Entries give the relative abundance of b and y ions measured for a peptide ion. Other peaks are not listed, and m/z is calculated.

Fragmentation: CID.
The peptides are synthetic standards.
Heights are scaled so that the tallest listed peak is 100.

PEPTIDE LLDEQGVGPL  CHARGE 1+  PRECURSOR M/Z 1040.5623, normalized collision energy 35
342.20  4.00 [b3]
385.24  2.00 [y4]
442.27  7.00 [y5]
471.24  3.00 [b4]
570.32  9.00 [y6]
599.30  14.00 [b5]
656.33  12.00 [b6]
699.37  9.00 [y7]
755.39  100.00 [b7]
812.41  54.00 [b8]
814.39  4.00 [y8]
909.47  7.00 [b9]
927.48  1.00 [y9]

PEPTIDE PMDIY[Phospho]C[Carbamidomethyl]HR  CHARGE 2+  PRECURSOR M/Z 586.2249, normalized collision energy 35
175.12  5.00 [y1]
229.10  13.00 [b2]
312.18  5.00 [y2]
344.13  50.00 [b3]
358.12  13.00 [y4^2+]
414.66  5.00 [y5^2+]
457.21  22.00 [b4]
472.21  68.99 [y3]
499.17  4.00 [b7^2+]
537.70  62.01 [y7^2+]
700.24  13.00 [b5]
715.24  77.98 [y4]
828.32  45.00 [y5]
860.27  4.00 [b6]
943.35  100.00 [y6]
997.33  14.00 [b7]
1074.39  14.00 [y7]

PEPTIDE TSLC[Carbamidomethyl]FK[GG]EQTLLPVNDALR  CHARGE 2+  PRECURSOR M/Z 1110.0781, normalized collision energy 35
359.24  2.00 [y3]
474.27  1.00 [y4]
588.31  4.00 [y5]
687.38  1.00 [y6]
766.89  1.00 [b12^2+]
784.43  100.00 [y7]
851.41  6.00 [b6]
879.48  2.00 [y14^2+]
897.52  28.00 [y8]
959.50  3.00 [y15^2+]
980.45  4.00 [b7]
1010.60  7.00 [y9]
1016.04  2.00 [y16^2+]
1209.56  4.00 [b9]
1239.71  4.00 [y11]
1322.64  13.00 [b10]
1368.75  7.00 [y12]
1435.72  45.00 [b11]
1610.89  3.00 [y13]
1631.85  2.00 [b13]
1757.95  1.00 [y14]
1860.92  1.00 [b15]

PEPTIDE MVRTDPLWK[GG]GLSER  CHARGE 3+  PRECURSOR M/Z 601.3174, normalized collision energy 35
175.12  3.00 [y1]
231.12  2.00 [b2]
244.64  2.00 [b4^2+]
252.64  1.00 [y4^2+]
304.16  3.00 [y2]
350.68  3.00 [b6^2+]
387.22  9.00 [b3]
391.19  23.00 [y3]
402.22  18.01 [y6^2+]
407.22  2.00 [b7^2+]
488.26  8.00 [b4]
495.26  66.99 [y7^2+]
500.26  16.00 [b8^2+]
504.28  14.00 [y4]
551.80  9.00 [y8^2+]
561.30  100.00 [y5]
621.33  33.01 [b9^2+]
649.84  4.00 [b10^2+]
700.34  8.00 [b6]
706.38  9.00 [b11^2+]
708.37  7.00 [y11^2+]
749.90  1.00 [b12^2+]
786.42  5.00 [y12^2+]
803.44  33.01 [y6]
813.43  37.99 [b7]
814.42  17.00 [b13^2+]
835.95  1.00 [y13^2+]
989.52  28.00 [y7]
999.51  28.00 [b8]
1102.60  2.00 [y8]

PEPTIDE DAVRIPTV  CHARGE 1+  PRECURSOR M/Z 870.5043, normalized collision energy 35
316.19  2.00 [y3]
442.24  22.00 [b4]
555.32  10.00 [b5]
585.37  2.00 [y5]
684.44  3.00 [y6]
753.43  9.00 [b7]
755.48  100.00 [y7]

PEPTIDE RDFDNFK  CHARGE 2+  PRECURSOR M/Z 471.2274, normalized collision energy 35
147.11  10.00 [y1]
262.13  2.00 [y4^2+]
272.14  9.00 [b2]
294.18  12.00 [y2]
408.22  66.02 [y3]
419.20  4.00 [b3]
523.25  2.00 [y4]
534.23  100.00 [b4]
648.27  49.00 [b5]
670.32  10.00 [y5]
785.35  3.00 [y6]
795.34  54.98 [b6]